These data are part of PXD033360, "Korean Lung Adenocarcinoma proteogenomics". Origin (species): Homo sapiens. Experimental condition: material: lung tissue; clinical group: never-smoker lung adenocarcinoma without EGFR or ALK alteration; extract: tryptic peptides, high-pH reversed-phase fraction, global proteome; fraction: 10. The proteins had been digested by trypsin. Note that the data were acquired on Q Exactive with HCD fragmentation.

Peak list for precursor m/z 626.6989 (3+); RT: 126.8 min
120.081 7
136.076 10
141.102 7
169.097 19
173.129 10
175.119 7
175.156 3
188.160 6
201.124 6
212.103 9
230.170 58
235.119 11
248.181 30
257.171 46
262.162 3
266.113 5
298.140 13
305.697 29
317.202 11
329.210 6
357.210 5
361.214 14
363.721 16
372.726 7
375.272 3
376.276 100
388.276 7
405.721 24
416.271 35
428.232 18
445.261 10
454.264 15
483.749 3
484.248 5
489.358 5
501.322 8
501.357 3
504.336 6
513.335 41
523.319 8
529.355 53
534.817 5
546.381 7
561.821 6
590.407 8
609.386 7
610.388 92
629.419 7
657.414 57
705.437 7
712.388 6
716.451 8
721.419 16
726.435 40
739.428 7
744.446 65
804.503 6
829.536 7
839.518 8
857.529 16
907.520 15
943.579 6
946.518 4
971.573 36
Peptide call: (+229.16)-SVLQSINPAEPHK(+229.16)
Assignment confidence: 99%
Calculated mass: 1877.0776 Da
Error: -1.5 ppm
Bonds covered: 11 of 12
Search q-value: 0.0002
From protein: Semaphorin-7A (SEMA7A, O75326)
Species: Homo sapiens
Stretches of unproven order: P8-A9
Peak assignments:
internal-PA-28 141.102
internal-PA 169.097
internal-SI-28 173.129
internal-SI 201.124
internal-NP 212.103
tag ion 230.170
internal-PH 235.119
y2^2 257.171
internal-PAE 298.140
y3^2 305.697
b1 317.202
y4-18^2 361.214
y1 376.276
a2 388.276
b2 416.271
y6-18^2 445.261
y6^2 454.264
a3 501.357
y2 513.335
b3 529.355
y3 610.388
a4 629.419
b4 657.414
a5 716.451
y4-18 721.419
b5-18 726.435
y4 739.428
b5 744.446
a6 829.536
b6-18 839.518
b6 857.529
y6 907.520
a7 943.579
b7 971.573